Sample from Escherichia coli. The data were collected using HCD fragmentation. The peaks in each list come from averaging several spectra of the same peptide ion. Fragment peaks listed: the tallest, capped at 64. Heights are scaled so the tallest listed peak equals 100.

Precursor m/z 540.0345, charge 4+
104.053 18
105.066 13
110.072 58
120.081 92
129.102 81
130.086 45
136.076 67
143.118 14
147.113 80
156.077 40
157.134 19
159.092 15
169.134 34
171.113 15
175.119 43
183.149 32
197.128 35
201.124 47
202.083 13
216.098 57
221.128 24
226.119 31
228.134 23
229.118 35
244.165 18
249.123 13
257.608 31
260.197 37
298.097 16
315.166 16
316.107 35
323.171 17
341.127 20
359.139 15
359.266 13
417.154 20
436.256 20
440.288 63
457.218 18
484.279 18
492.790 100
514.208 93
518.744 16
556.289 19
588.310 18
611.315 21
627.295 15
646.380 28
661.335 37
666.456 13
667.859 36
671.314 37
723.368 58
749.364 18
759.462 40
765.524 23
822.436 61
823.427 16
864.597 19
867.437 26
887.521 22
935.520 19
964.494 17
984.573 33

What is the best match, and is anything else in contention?
TFAHVDPVKEPIPVIPTC(cam)H
Assignment confidence: 99%

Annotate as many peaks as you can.
110.072 H immonium; 120.081 F immonium; 156.077 y1; 221.128 a2; 249.123 b2; 257.608 y4^2; 298.097 y2-18; 316.107 y2; 341.127 int PTC(cam)-18; 359.139 int PTC(cam); 417.154 y3; 457.218 b4; 514.208 y4; 556.289 b5; 611.315 b11^2; 627.295 y5; 667.859 b12^2; 671.314 b6; 867.437 b8

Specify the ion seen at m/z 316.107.
What appears at m/z 316.107 is y2, namely the last 2 residues (CH), charge 1+.

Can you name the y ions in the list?
y1, y2, y3, y4 and y5.

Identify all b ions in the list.
b2, b4, b5, b6, b8, b11 and b12.

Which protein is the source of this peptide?
Succinate dehydrogenase flavoprotein subunit (sdhA, P0AC41), residues 336 to 354.